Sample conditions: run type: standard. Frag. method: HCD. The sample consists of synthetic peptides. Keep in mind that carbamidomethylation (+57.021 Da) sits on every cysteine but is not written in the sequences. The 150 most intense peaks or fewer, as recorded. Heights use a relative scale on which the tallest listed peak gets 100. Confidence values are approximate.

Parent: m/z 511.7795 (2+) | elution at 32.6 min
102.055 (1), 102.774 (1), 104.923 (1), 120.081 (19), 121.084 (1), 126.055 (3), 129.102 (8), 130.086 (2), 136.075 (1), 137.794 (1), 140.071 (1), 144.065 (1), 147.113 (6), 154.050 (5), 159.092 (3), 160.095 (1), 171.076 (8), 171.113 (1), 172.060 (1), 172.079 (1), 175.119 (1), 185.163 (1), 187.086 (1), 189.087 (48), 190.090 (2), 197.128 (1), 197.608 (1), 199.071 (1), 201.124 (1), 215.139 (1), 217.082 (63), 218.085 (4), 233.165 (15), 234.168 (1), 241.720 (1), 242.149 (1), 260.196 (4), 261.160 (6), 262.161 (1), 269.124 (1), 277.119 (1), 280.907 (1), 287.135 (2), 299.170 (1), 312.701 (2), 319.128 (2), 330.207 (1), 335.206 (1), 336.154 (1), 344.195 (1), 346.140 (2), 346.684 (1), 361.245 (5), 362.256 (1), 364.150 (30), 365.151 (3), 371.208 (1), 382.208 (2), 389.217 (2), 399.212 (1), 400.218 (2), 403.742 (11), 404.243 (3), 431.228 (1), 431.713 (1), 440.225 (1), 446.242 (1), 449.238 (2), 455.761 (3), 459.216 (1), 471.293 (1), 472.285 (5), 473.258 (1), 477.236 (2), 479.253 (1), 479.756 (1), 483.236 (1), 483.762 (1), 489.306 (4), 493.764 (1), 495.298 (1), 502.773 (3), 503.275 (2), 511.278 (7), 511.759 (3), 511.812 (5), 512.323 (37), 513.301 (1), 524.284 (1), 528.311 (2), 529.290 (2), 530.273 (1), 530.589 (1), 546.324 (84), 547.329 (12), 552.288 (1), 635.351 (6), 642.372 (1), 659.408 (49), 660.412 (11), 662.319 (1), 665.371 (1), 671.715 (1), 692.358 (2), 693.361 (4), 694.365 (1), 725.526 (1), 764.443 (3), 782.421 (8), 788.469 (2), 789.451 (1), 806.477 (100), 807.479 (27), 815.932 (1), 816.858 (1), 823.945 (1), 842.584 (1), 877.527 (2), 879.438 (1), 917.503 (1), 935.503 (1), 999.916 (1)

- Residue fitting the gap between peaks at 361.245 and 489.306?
  The spacing of 128.061 matches glutamine (Q), whose residue mass is 128.059.

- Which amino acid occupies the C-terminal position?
  Lysine, K.

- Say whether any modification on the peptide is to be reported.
  No reportable modification.

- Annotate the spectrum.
  147.113,y(1)
260.196,y(2)
361.245,y(3)
489.306,y(4)
546.324,y(5)
659.408,y(6)
330.207,y(6)^2
806.477,y(7)
403.742,y(7)^2
217.082,b(2)
364.150,b(3)
477.236,b(4)
662.319,b(6)
129.102,y(1)-H2O
130.086,y(1)-NH3
471.293,y(4)-H2O
528.311,y(5)-H2O
788.469,y(7)-H2O
789.451,y(7)-NH3
917.503,y(8)-H2O
199.071,b(2)-H2O
346.140,b(3)-H2O
189.087,a(2)
336.154,a(3)
449.238,a(4)
502.773,p-H2O^2
171.113,IG internal
197.128,TL-H2O internal
215.139,TL internal
233.165,FI-CO internal
261.160,FI internal
269.124,GQT-H2O internal
277.119,EF internal
287.135,GQT internal
299.170,IGQ internal
400.218,IGQT internal
446.242,FIGQ internal
102.055,E immonium
120.081,F immonium
121.084,F immonium isotope
190.090,a(2) isotope
218.085,b(2) isotope
234.168,FI-CO internal isotope
262.161,FI internal isotope
365.151,b(3) isotope
404.243,y(7)^2 isotope
503.275,p-H2O^2 isotope
547.329,y(5) isotope
660.412,y(6) isotope
807.479,y(7) isotope

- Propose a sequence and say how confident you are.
  SEFIGQTLK [99%]

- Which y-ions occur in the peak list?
  y1, y2, y3, y4, y5, y6 and y7.